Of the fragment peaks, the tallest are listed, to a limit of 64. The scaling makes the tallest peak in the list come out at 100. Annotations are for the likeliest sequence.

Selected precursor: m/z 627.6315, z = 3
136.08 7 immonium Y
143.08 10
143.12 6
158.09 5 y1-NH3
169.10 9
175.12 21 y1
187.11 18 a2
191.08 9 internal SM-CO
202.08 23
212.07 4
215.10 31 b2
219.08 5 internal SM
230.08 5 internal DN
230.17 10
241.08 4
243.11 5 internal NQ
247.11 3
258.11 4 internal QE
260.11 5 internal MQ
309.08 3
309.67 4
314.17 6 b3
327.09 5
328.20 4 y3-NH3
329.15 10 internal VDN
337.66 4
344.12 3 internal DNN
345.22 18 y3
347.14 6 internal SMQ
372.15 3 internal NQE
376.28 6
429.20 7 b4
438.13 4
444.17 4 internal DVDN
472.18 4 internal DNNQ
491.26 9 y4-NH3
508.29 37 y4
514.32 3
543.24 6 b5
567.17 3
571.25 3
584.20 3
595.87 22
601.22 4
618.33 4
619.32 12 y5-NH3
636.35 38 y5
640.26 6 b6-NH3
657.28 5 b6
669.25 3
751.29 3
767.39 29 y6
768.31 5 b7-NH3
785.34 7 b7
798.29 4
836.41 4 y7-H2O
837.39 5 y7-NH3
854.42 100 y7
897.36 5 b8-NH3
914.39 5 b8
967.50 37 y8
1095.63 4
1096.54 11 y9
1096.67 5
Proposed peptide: VDVDNNQEISMQYGIR (confidence 0.99)
Chemical formula: C78H125N23O29S
Calculated monoisotopic mass: 1879.8734 Da
Error: -0.4 ppm
Intensity explained: 76%
Cleavages seen: 13 of 15
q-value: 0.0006

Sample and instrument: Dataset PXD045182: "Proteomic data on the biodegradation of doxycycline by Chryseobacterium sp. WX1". Biological source: Chryseobacterium sp. P567. Sample conditions: strain: WX1; material: cells; time: 24 h; medium: doxycycline degradation medium. Digestion: trypsin. Instrument: Orbitrap Exploris 480, HCD.